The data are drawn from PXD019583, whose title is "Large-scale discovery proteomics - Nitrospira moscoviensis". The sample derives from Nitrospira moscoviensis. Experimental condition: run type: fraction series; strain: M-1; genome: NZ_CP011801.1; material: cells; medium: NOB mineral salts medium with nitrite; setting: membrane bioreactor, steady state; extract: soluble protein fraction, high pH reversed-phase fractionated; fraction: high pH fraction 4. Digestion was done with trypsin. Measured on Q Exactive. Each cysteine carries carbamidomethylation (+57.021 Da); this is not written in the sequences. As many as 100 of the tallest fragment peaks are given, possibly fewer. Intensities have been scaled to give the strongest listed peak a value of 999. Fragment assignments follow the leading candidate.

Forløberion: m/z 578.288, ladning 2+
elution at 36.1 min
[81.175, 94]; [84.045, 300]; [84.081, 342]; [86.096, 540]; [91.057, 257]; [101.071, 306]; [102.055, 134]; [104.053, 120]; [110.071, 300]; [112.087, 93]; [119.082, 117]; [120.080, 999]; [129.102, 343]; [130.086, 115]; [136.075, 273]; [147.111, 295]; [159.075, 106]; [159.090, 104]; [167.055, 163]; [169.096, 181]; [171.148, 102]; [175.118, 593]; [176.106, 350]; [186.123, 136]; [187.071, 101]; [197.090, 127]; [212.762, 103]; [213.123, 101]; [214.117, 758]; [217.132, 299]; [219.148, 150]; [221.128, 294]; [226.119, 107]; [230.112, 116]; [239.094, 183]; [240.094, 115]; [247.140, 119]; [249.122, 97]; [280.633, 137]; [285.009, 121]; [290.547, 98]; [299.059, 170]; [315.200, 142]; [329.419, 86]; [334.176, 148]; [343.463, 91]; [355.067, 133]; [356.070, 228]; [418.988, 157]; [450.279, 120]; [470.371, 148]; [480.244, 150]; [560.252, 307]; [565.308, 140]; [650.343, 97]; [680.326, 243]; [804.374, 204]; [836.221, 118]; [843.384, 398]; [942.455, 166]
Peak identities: immonium K-NH3 84.08, immonium R-NH3 112.09, immonium F 120.08, immonium Y 136.08, y_1 175.12, a_2 186.12, b_2-NH3 197.09, b_2 214.12, y_3 450.28, y_4 565.31, y_5 680.33, y_6 843.38, y_7 942.46
Top hit: VNVYDDFKR
Assignment confidence: confident, 99%
Could also be: none close
Chemical formula: C52H78N14O16
Calculated monoisotopic mass: 1154.5720 Da
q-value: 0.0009
From protein: DUF3047 domain-containing protein (NITMOv2_3649, A0A0K2GGH3)
Species: Nitrospira moscoviensis
Measured neutral mass: 1154.561 Da
Order taken from the database: V1-N2, F7-K8